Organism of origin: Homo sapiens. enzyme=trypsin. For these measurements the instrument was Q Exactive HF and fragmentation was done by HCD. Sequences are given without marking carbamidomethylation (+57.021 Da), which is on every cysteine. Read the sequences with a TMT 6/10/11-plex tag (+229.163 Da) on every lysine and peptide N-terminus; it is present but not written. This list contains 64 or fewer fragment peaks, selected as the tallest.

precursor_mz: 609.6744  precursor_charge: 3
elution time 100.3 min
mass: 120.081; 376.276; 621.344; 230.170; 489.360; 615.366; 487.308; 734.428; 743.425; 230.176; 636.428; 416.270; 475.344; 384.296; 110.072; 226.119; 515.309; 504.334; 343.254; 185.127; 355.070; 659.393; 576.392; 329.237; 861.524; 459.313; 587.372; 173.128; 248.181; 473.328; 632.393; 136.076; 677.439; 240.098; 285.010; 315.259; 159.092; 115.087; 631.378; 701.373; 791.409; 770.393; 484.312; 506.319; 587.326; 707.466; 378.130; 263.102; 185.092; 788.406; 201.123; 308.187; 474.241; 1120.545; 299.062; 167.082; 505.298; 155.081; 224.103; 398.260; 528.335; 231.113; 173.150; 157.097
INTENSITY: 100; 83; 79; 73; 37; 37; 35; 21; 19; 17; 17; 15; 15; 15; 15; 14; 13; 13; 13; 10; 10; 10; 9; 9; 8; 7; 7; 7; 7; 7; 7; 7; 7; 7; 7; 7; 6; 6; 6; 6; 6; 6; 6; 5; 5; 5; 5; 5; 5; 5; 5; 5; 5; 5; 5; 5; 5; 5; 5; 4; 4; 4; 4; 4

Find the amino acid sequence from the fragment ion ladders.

The neutral mass of the precursor (m/z 609.6744, 3+) is 1826.001 Da.

y ions: C-terminus first, starting mass water plus a proton (19.018):
y1 376.276: +357.258 = K(+229.16)
y2 489.360: +113.084 = L/I
y3 636.428: +147.068 = F
y4 707.466: +71.038 = A
Last y -> MH+ (whole peptide): 1119.54 = a stretch that the mass alone does not identify

b ions in order from the N-terminus, measured from a proton (1.007):
b1 329.237: +328.230 = V with the terminal +229.16
b2 416.270: +87.033 = S
b3 487.308: +71.038 = A
b4 615.366: +128.058 = Q
b5 743.425: +128.059 = Q
b 1120.545: +377.120 = a stretch that the mass alone does not identify

What the steps support is VSAQQ<377.120>AFLK; they leave the rest open. I and L are not distinguished.

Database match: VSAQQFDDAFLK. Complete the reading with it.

Gap 377.120 -> FDD (377.122)
The whole peptide comes to 1825.998 Da, against 1826.001 measured.

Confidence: 0.99
Fragment assignments: 376.276 -> y(1) | 489.360 -> y(2) | 636.428 -> y(3) | 707.466 -> y(4) | 329.237 -> b(1) | 416.270 -> b(2) | 487.308 -> b(3) | 615.366 -> b(4) | 743.425 -> b(5) | 1120.545 -> b(8) | 398.260 -> b(2)-H2O | 459.313 -> a(3) | 587.372 -> a(4) | 263.102 -> int(FD) | 378.130 -> int(FDD) | 120.081 -> Imm-F | 230.170 -> tag ion